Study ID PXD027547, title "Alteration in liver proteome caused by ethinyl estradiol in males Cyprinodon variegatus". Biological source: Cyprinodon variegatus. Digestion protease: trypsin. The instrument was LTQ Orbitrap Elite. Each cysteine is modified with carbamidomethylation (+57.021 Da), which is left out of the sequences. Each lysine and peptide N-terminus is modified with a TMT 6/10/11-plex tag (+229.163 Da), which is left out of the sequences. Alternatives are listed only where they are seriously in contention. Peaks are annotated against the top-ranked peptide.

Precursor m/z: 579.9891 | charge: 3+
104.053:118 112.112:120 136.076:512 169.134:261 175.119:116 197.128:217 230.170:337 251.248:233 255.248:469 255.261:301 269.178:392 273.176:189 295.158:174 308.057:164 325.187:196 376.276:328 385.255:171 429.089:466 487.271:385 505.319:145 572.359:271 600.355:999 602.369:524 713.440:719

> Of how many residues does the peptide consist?
Residues: 11.

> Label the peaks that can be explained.
376.276 = y1 +K, 505.319 = y2 +E, 602.369 = y3 +P, 487.271 = b3 +GEA, 600.355 = b4 +L, 713.440 = b5 +I, 572.359 = a4, 104.053 = imm M, 136.076 = imm Y, 230.170 = cleaved tag

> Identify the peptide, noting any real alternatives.
GEALIYMEPEK
Chance of being right: 0.99